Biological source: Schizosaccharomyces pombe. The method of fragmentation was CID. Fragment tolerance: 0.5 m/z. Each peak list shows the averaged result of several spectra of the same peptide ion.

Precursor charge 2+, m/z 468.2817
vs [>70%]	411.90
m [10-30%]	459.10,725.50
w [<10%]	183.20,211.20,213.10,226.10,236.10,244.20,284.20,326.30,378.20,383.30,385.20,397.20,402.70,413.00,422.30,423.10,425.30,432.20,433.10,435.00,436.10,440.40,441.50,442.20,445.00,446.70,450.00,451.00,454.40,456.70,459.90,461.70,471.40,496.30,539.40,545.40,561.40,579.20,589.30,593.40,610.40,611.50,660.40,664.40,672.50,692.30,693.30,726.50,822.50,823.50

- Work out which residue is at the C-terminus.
  Lysine [K].

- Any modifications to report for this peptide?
  Nope.

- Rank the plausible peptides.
  IPDAVPVPK (high, 99%)

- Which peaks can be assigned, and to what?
  211.20 [b_2+], 244.20 [y_2+], 411.90 [y_8++], 440.40 [y_4+], 441.50 [y_4+ isotope], 459.10 [p-H2O++], 496.30 [b_5+], 539.40 [y_5+], 610.40 [y_6+], 611.50 [y_6+ isotope], 692.30 [b_7+], 693.30 [b_7+ isotope], 725.50 [y_7+], 726.50 [y_7+ isotope], 822.50 [y_8+], 823.50 [y_8+ isotope]

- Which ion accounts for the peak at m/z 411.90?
  The peak at m/z 411.90 comes from y_8++, that is, the last 8 residues (PDAVPVPK), charge 2+.

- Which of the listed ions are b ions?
  b2, b5 and b7.